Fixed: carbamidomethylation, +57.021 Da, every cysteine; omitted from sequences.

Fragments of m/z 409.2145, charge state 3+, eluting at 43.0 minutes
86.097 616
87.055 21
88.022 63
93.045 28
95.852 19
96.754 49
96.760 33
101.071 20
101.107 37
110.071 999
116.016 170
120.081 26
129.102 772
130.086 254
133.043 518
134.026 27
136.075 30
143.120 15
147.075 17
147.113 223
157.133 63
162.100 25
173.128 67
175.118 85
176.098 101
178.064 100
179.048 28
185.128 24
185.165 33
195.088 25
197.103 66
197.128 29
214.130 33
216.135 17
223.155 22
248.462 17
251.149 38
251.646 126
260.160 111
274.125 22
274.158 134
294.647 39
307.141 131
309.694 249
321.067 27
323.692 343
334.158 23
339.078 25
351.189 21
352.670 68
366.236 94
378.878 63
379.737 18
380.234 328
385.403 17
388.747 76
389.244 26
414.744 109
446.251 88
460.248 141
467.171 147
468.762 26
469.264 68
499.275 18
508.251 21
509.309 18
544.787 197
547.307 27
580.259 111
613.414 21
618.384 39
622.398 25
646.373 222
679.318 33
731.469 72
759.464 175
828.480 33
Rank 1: HGRPVVICCK
Est. probability: 0.99
Precursor mass error: -0.2 ppm; Matched intensity: 70%; Protein: glutamine--fructose-6-phosphate transaminase (isomerizing) (TRIADDRAFT_49689, B3RLP7); Residues: 608-617; Stretches of unproven order: P4-V5
Annotation:
imm. L/I	86.10
imm. K	101.11
imm. H	110.07
y1-H2O	129.10
y1-NH3	130.09
imm. C(cam)	133.04
y1	147.11
b3++	176.10
b2	195.09
internal PV	197.13
internal GR	214.13
b5++	274.16
y2	307.14
internal CC	321.07
b6++	323.69
b3-NH3	334.16
b3	351.19
b7++	380.23
b8++	460.25
y3	467.17
y9++	544.79
b5	547.31
y4	580.26
a6	618.38
b6	646.37
y5	679.32
a7	731.47
b7	759.46

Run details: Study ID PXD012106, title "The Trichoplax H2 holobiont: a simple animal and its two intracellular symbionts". The sample was taken from Trichoplax sp. H2. The sample: material: whole animals. Proteolysis: trypsin. MS instrument: Q Exactive | fragmentation: HCD.